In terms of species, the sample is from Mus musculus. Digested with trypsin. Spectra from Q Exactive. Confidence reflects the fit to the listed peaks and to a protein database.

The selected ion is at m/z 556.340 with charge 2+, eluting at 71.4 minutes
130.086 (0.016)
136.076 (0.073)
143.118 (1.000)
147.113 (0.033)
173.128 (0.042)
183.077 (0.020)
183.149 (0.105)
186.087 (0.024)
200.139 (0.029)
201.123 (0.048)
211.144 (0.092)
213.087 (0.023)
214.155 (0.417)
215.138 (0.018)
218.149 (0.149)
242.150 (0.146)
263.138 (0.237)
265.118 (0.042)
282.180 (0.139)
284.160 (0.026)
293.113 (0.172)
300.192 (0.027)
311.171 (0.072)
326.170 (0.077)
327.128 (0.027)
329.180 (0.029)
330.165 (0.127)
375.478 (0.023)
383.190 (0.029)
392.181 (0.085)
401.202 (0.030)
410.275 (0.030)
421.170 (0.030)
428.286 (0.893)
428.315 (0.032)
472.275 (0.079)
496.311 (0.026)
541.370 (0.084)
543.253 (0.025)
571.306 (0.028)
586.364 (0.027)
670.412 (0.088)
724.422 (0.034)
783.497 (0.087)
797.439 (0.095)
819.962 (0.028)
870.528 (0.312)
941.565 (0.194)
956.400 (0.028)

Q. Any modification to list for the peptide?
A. Modified: yes (carbamidomethylation on the N-terminus).

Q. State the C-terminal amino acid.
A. Lysine, i.e. K.

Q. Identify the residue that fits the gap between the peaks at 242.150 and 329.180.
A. A residue mass of 87.032, that of serine (S), matches the observed gap of 87.030.

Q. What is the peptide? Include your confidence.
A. (cam)-IASLEIPLAK
Confidence: probable

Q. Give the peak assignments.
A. 143.118 a1 | 428.286 y4 | 214.155 a2 | 870.528 y8 | 941.565 y9 | 218.149 y2 | 242.150 b2 | 282.180 internal PLA | 330.165 internal SLE | 183.149 internal IP-CO | 211.144 internal IP | 670.412 y6 | 783.497 y7 | 541.370 y5 | 311.171 b3-H2O | 201.123 y2-NH3 | 147.113 y1 | 410.275 y4-H2O | 401.202 internal ASLE | 329.180 b3 | 200.139 y2-H2O | 571.306 b5 | 130.086 y1-NH3

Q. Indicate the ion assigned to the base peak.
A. mz=143.118; ion=a1; description=the first residue (I), charge 1+, minus CO

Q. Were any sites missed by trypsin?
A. None.

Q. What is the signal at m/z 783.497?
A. The ion observed at m/z 783.497 is y7. It represents the last 7 residues (LEIPLAK), charge 1+.